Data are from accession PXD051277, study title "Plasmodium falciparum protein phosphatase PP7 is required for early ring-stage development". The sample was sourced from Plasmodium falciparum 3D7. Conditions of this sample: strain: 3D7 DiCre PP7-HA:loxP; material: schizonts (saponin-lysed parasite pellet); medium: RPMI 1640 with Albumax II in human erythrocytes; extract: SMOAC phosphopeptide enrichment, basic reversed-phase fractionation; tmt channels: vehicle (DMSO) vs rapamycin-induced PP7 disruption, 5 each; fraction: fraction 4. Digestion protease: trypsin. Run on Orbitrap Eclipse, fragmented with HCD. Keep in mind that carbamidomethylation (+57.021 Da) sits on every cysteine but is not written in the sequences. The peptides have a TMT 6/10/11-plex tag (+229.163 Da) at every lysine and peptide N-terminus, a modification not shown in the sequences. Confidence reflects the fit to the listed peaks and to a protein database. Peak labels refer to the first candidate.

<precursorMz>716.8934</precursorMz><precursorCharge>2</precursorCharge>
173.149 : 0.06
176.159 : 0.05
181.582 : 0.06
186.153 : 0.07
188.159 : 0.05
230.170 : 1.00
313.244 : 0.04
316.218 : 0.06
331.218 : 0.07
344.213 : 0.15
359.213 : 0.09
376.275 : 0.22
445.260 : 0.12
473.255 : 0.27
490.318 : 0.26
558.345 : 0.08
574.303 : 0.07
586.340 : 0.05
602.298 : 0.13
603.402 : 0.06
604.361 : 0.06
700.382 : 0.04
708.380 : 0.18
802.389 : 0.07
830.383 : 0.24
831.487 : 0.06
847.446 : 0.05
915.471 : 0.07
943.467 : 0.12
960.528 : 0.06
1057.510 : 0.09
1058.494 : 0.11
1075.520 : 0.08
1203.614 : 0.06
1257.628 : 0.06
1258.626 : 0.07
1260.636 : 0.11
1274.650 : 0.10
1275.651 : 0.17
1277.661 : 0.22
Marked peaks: y(1) +K at 376.28; y(2) +N at 490.32; y(3) +N at 604.36; y(5) +NE at 847.45; y(6) +I at 960.53; b(1) +E at 359.21; b(2) +N at 473.26; b(3) +I at 586.34; b(4) +N at 700.38; b(6) +EN at 943.47; b(7) +N at 1057.51; a(1) at 331.22; a(2) at 445.26; a(3) at 558.35; a(6) at 915.47; parent-17(2+) at 708.38; whole tag at 230.17
Proposed peptide: ENINENNK
Probability: 99%
Alternative assignments: none in contention
Modifications: only the fixed ones | Chemical formula: C54[13C]8H103N15[15N]2O21 | Intensity explained: 57% | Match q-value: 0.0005 | Protein: diphosphoinositol-pentakisphosphate 1-kinase (PF3D7_1430300, Q8ILG1) | Protein's organism: Plasmodium falciparum | Precursor neutral mass: 1431.772 Da | Order not fixed by the main ion series: none